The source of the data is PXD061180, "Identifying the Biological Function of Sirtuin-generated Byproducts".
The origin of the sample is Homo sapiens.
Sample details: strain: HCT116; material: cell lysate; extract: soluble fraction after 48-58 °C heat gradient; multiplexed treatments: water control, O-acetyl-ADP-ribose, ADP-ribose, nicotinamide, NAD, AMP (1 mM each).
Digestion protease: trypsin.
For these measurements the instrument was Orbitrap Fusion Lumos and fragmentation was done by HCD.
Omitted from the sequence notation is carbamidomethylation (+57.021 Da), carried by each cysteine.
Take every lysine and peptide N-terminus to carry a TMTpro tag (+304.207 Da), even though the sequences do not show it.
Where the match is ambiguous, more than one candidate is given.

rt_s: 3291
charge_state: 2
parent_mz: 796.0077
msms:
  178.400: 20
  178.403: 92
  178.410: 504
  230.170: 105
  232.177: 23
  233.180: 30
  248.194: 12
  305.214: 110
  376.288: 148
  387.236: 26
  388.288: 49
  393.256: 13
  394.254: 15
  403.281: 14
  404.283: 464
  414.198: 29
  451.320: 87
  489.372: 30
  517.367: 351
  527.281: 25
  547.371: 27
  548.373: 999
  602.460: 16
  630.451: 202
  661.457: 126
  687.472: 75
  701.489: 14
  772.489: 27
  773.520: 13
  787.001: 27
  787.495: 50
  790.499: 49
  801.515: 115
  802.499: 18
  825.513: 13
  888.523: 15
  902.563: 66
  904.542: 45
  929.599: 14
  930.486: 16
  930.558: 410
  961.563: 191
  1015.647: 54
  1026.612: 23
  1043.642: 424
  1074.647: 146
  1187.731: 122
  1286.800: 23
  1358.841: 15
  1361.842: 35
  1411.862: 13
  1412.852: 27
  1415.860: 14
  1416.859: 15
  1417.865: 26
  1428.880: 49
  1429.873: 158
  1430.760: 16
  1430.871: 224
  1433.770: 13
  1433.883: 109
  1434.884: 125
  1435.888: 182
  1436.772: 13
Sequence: VILGNELPK
Probability: 99%
Could also be: n/a
Modified residues: only the fixed ones | Formula: C61[13C]14H129N13[15N]4O19 | Monoisotopic mass: 1590.0002 Da | Precursor error: +0.4 ppm | Backbone bonds with an ion: 8 of 8 | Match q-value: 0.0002 | Source protein: Proteasome subunit beta type-9 (PSMB9, P28065) | Position in protein: 207-215 | Protein's organism: Homo sapiens | Neutral mass: 1590.001 Da | Stretches of unproven order: none
What each peak is: 305.214 whole tag | 376.288 a1 | 387.236 y4-NH3++ | 404.283 b1 | 414.198 LGNE internal | 451.320 y1 | 489.372 a2 | 517.367 b2 | 548.373 y2 | 602.460 a3 | 630.451 b3 | 661.457 y3 | 687.472 b4 | 772.489 y4-H2O | 773.520 a5 | 787.001 precursor-H2O++ | 787.495 precursor-NH3++ | 790.499 y4 | 801.515 b5 | 902.563 a6 | 904.542 y5 | 930.558 b6 | 961.563 y6 | 1015.647 a7 | 1026.612 b7-NH3 | 1043.642 b7 | 1074.647 y7 | 1187.731 y8